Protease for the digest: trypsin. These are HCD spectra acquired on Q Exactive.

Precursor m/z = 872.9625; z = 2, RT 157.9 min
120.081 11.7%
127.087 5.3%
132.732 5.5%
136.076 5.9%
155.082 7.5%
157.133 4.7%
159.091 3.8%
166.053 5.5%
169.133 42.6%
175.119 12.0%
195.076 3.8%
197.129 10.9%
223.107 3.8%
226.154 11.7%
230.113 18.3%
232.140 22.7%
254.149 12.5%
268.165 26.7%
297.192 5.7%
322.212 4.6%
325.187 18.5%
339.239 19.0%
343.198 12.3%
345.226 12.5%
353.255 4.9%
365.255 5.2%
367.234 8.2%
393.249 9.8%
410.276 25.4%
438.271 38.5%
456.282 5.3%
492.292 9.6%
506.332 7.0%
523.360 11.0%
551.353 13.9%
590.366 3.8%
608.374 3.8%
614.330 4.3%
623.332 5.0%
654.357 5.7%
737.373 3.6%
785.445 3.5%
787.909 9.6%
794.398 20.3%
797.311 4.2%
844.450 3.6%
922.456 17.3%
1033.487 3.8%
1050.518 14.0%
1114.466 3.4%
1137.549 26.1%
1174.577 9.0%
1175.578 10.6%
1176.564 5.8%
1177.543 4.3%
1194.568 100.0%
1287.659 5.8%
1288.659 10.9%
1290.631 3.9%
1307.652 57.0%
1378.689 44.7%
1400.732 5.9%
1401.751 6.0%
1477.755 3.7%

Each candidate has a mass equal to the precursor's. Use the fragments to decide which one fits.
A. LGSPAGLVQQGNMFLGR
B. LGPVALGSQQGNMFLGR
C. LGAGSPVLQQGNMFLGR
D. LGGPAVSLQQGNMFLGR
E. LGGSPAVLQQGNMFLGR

It is B, LGPVALGSQQGNMFLGR.

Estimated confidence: 99%
Peak assignments: 1194.568 (y11); 1307.652 (y12); 1378.689 (y13); 169.133 (int(PV-CO)); 438.271 (b5); 268.165 (b3); 1137.549 (y10); 410.276 (a5); 232.140 (y2); 794.398 (y7); 339.239 (a4); 325.187 (int(GPVA)); 922.456 (y8); 1050.518 (y9); 551.353 (b6); 345.226 (y3); 254.149 (int(GPV)); 175.119 (y1); 120.081 (imm(F)); 523.360 (a6); 197.129 (int(PV)); 787.909 (y15²⁺); 492.292 (y4); 367.234 (b4); 155.082 (int(GP)); 1176.564 (y11-H2O); 127.087 (int(GP-CO)); 623.332 (y5); 1177.543 (y11-NH3); 1290.631 (y12-NH3); 608.374 (b7); 1033.487 (y9-NH3); 590.366 (b7-H2O); 1477.755 (y14); 737.373 (y6)